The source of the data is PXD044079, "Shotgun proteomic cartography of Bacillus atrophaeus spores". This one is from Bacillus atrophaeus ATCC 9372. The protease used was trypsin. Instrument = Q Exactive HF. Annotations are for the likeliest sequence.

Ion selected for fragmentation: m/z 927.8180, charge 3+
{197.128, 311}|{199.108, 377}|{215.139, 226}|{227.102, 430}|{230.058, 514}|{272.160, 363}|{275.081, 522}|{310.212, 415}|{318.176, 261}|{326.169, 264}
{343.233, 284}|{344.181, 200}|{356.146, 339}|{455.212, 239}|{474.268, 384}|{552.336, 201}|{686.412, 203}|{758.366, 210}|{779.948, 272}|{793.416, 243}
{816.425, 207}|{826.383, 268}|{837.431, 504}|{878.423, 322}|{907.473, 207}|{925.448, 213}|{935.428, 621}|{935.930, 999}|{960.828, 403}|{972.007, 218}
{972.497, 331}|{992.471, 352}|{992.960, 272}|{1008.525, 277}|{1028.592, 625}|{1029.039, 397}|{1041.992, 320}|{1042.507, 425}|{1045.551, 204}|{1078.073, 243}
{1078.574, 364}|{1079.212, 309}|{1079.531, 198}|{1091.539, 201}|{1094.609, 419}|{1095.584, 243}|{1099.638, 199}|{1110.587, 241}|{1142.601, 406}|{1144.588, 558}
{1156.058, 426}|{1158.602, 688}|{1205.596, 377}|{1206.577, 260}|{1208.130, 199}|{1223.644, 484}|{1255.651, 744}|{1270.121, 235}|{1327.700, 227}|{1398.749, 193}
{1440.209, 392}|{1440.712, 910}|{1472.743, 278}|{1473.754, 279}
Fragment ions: 272.160 [b3] | 343.233 [y3] | 793.416 [y14^2] | 816.425 [y7-NH3] | 837.431 [y22^3] | 907.473 [y16^2] | 972.007 [y17^2] | 1078.073 [y19^2] | 1078.574 [y19^2 13C] | 1079.531 [b10-H2O] | 1094.609 [y10-CH4SO] | 1142.601 [y20^2] | 1158.602 [y10] | 1223.644 [y22-CH4SO^2] | 1255.651 [y22^2] | 1472.743 [y13] | 1473.754 [y13 13C]
Call: GLTPEEVLEEVLGEKPDILETM[+15.9949]PVK (probable)
Mods: oxidation on M22
Chemical formula: C123H205N27O43S
Theoretical neutral mass: 2780.4405 Da
Bond coverage: 9 of 24
Protein: 33 kDa chaperonin (hslO, A0ABM5M3H8)
Position in protein: 208-232